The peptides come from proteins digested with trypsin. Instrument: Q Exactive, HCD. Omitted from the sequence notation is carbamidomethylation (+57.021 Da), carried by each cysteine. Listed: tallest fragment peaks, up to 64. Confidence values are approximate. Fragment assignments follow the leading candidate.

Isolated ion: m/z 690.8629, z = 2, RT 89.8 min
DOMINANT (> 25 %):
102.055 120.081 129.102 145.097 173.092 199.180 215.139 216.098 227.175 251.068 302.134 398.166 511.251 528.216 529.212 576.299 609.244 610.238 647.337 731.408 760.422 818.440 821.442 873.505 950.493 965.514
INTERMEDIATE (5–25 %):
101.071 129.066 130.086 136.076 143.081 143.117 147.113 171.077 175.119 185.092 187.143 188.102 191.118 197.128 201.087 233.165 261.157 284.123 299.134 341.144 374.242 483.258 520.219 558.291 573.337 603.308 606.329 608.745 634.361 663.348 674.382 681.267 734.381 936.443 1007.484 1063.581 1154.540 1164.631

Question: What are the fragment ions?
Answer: immonium Q 101.07, immonium F 120.08, y1-H2O+ 129.10, y1-NH3+ 130.09, y1+ 147.11, a2+ 199.18, internal SAG 216.10, b2+ 227.18, b3+ 374.24, y5+ 606.33, b6+ 647.34, y6+ 663.35, y7+ 734.38, y9+ 936.44, y10+ 1007.48, y11+ 1154.54

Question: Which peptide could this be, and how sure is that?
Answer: LLFADSAGPSFQK (95%)
Another precursor seems to contribute: TAEIFSPPYLNK [z=2] - b2+ 173.09, y2+ 261.16, b3+ 302.13, y6+ 731.41, y7+ 818.44, y8+ 965.51